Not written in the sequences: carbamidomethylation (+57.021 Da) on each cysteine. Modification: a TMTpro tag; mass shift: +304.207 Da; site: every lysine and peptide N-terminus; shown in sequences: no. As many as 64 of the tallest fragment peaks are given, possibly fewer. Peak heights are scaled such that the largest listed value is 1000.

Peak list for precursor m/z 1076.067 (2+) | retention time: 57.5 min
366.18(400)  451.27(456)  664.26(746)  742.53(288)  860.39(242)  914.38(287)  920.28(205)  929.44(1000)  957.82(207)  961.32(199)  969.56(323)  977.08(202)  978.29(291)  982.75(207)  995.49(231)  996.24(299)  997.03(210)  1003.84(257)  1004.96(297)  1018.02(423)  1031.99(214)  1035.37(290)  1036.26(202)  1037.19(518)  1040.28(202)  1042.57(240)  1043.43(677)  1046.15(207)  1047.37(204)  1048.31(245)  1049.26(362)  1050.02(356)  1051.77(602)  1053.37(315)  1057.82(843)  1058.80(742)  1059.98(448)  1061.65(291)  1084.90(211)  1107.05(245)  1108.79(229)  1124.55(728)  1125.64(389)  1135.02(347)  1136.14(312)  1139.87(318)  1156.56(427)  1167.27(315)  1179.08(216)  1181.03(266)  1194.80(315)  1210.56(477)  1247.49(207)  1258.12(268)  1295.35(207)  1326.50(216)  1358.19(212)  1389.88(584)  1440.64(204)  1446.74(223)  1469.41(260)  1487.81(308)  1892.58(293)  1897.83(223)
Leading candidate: TEEPVS(ph)PLTAYQK
Match probability: 99%
Next best: none
PTMs: phosphorylation on S6
Molecular formula: C81[13C]14H154N17[15N]4O32P
Share of listed intensity explained: 23%
Cleavages seen: 6 of 12
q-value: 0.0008
Protein match: Ankyrin-3 (Ank3, G5E8K5)
Protein positions: 1878-1890
Taxon: Mus musculus
Neutral mass: 2150.119 Da
Order not shown by the fragments: T1-E3, P4-V5, P7-L8, T9-A10, Y11-Q12
Explained peaks:
  451.27 y1
  742.53 y3
  914.38 y5
  1124.55 y7
  1487.81 y10
  664.26 b3
  860.39 b5
  1389.88 y10-H3PO4
  929.44 b6-H3PO4
  1125.64 y7 isotope

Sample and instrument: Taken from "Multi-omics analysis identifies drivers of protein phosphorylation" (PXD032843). Organism: Mus musculus. Experimental condition: strain: Collaborative Cross strains (mixed in multiplex); material: kidney; treatment: fasted 6 hours; extract: Fe-NTA phosphopeptide enrichment; multiplexed samples: male and female mice of 58 Collaborative Cross strains plus pooled reference. The peptides result from digestion with trypsin. Fragmentation mode: CID. Low-resolution MS/MS; allow 0.5 m/z on fragment masses.